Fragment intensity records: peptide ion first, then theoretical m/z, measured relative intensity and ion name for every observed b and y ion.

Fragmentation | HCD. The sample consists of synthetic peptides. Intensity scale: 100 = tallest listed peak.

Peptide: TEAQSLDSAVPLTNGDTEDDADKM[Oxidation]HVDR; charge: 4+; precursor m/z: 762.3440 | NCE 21
	175.1190 = 2 y1
	231.0975 = 6 b2
	302.1347 = 2 b3
	430.1932 = 2 b4
	517.2253 = 1 b5
	612.2551 = 1 y16^3
	630.3093 = 2 b6
	673.3086 = 1 y5
	682.3007 = 100 y18^3
	715.3235 = 7 y19^3
	745.3363 = 3 b7
	781.8230 = 1 y13^2
	810.3337 = 4 y14^2
	832.3683 = 2 b8
	867.3552 = 9 y15^2
	903.4054 = 25 b9
	916.4305 = 2 y7
	917.8790 = 11 y16^2
	939.4261 = 2 y26^3
	974.4211 = 3 y17^2
	1002.4738 = 13 b10
	1022.9474 = 94 y18^2
	1072.4817 = 2 y19^2

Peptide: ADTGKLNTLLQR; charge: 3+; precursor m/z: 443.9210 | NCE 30
	175.1190 = 18 y1
	187.0713 = 38 b2
	208.6344 = 3 y3^2
	303.1775 = 27 y2
	416.2616 = 100 y3
	493.3113 = 19 y8^2
	514.2928 = 9 b10^2
	521.8220 = 31 y9^2
	529.3456 = 28 y4
	572.3458 = 56 y10^2
	586.3195 = 3 b6
	629.8593 = 28 y11^2
	700.3624 = 6 b7
	744.4363 = 46 y6
	801.4101 = 13 b8
	857.5203 = 50 y7
	985.6153 = 3 y8
	1042.6367 = 4 y9

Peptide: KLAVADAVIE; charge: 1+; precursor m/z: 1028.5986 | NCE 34
	242.1863 = 7 b2
	261.1445 = 6 y2
	313.2234 = 23 b3
	412.2918 = 36 b4
	483.3289 = 36 b5
	598.3559 = 47 b6
	669.3930 = 86 b7
	768.4614 = 100 b8
	881.5455 = 35 b9

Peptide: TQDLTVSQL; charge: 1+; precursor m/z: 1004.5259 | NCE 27
	230.1135 = 34 b2
	260.1605 = 12 y2
	345.1405 = 100 b3
	347.1925 = 30 y3
	446.2609 = 11 y4
	458.2245 = 49 b4
	547.3086 = 24 y5
	559.2722 = 60 b5
	658.3406 = 48 b6
	660.3926 = 5 y6
	745.3727 = 18 b7
	775.4196 = 2 y7
	873.4312 = 13 b8

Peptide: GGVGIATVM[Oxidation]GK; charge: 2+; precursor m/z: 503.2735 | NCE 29
	115.0502 = 1 b2
	204.1343 = 6 y2
	214.1186 = 14 b3
	271.1401 = 37 b4
	351.1697 = 16 y3
	368.2071 = 1 y7^2
	384.2242 = 9 b5
	446.2520 = 2 y9^2
	450.2381 = 11 y4
	455.2613 = 2 b6
	551.2858 = 27 y5
	622.3229 = 100 y6
	735.4069 = 17 y7
	792.4284 = 59 y8

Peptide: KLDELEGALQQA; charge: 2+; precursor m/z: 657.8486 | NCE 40
	218.1135 = 45 y2
	242.1863 = 7 b2
	346.1721 = 4 y3
	357.2133 = 25 b3
	364.6949 = 7 b6^2
	393.2056 = 5 b7^2
	485.2662 = 5 b9^2
	486.2558 = 18 b4
	599.3399 = 27 b5
	728.3825 = 18 b6
	785.4039 = 40 b7
	829.4414 = 7 y8
	856.4411 = 100 b8
	969.5251 = 20 b9
	1097.5837 = 5 b10

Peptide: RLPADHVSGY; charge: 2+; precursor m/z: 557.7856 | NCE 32
	182.0812 = 10 y1
	239.1026 = 7 y2
	270.1924 = 3 b2
	326.1347 = 6 y3
	345.6877 = 100 b6^2
	395.2219 = 23 b7^2
	425.2031 = 2 y4
	438.2823 = 2 b4
	438.7379 = 28 b8^2
	467.2487 = 15 b9^2
	553.3093 = 60 b5
	562.2620 = 2 y5
	690.3682 = 40 b6
	789.4366 = 8 b7
	845.3788 = 2 y8

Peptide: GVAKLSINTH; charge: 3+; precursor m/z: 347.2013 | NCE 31
	156.0768 = 100 y1
	157.0972 = 18 b2
	228.1343 = 5 b3
	257.1244 = 38 y2
	371.1674 = 30 y3
	406.7349 = 7 y7^2
	484.2514 = 9 y4
	556.3453 = 10 b6
	571.2834 = 38 y5
	684.3675 = 37 y6